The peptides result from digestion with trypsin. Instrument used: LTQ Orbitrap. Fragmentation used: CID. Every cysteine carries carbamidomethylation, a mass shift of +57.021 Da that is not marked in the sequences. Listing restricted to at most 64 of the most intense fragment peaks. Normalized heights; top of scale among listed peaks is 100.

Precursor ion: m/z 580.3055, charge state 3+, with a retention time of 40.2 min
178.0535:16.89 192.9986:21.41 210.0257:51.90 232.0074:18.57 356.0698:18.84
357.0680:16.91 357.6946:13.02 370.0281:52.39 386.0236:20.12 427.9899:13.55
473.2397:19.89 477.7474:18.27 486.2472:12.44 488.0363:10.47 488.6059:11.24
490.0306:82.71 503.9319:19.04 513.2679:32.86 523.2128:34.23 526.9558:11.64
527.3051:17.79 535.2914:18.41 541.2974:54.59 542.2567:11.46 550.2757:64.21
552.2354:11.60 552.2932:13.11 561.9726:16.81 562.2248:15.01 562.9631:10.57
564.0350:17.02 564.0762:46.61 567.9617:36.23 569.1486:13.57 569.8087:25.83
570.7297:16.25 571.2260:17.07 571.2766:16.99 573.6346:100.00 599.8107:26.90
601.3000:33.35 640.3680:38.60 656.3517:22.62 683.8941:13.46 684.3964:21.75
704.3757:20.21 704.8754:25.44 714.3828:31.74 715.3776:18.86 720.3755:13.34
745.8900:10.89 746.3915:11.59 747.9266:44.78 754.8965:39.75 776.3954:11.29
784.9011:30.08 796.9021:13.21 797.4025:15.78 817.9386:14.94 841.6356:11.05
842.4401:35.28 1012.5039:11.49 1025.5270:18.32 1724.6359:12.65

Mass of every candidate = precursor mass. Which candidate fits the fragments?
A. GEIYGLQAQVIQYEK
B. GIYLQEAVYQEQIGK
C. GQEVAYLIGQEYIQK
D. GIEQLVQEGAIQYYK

D, sequence GIEQLVQEGAIQYYK.

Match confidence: firm, 99%
Fragment annotation: 473.2397 y3, 601.3000 y4, 714.3828 y5, 357.6946 y5²⁺, 842.4401 y7, 486.2472 y8²⁺, 550.2757 y9²⁺, 599.8107 y10²⁺, 656.3517 y11²⁺, 720.3755 y12²⁺, 784.9011 y13²⁺, 541.2974 b5, 640.3680 b6, 1025.5270 b10, 776.3954 y13-NH3²⁺